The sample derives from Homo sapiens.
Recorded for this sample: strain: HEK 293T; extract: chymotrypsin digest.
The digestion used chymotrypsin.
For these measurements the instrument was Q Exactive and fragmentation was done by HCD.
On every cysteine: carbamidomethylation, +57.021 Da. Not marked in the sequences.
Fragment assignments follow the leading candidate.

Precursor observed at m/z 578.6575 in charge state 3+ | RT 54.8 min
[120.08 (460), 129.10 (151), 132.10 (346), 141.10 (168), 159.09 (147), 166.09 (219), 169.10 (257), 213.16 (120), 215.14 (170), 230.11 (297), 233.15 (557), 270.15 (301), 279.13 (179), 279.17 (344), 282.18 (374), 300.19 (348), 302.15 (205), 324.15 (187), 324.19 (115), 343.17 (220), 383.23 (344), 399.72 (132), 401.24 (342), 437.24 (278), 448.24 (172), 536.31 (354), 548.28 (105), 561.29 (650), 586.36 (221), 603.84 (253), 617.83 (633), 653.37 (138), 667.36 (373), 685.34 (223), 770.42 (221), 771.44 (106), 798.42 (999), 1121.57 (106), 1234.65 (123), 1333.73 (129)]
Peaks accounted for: y1 = 132.10, y2 = 233.15, y4 = 401.24, b4 = 548.28, b5 = 685.34, b5(2+) = 343.17, b6 = 798.42, b6(2+) = 399.72, b7(2+) = 448.24, b9 = 1121.57, b9(2+) = 561.29, b10 = 1234.65, b10(2+) = 617.83, b11 = 1333.73, b11(2+) = 667.36, y2-H2O = 215.14, y4-H2O = 383.23, internal-PA-CO = 141.10, internal-PA = 169.10, internal-IV = 213.16, internal-PAT = 270.15, internal-PPE = 324.15, internal-LPPE = 437.24, internal-PPEIV = 536.31
Match: RDYLHLPPEIVPATL, probability 99%
PTMs: none
Monoisotopic mass: 1732.9512 Da
Precursor mass error: -0.3 ppm
Bond coverage: 9 of 14
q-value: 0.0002
Order not shown by the fragments: R1-L4, P8-E9, P12-A13